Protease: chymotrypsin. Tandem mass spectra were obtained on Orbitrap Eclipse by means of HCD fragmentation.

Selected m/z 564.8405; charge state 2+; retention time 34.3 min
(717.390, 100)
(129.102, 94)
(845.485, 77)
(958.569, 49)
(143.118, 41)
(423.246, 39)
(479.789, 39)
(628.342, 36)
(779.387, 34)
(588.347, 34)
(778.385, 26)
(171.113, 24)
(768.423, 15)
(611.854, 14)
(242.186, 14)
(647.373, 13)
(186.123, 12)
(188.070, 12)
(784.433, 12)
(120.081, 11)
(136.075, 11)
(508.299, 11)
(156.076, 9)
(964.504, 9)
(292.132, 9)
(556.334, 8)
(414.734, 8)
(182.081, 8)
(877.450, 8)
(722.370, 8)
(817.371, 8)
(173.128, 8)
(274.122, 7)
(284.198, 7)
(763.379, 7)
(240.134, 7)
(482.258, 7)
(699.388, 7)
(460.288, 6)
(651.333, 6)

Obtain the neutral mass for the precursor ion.
Taking the proton mass 1.00728 off the m/z and then multiplying by 2 gives 1127.666 Da.

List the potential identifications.
GILKEQRATL
Estimated probability: 0.99

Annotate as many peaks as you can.
a2 at 143.12, b2 at 171.11, int LK at 242.19, b3 at 284.20, y7-NH3++ at 414.73, y7++ at 423.25, y4 at 460.29, y8++ at 479.79, precursor-NH3++ at 556.33, y5 at 588.35, y6 at 717.39, y7 at 845.49, y8 at 958.57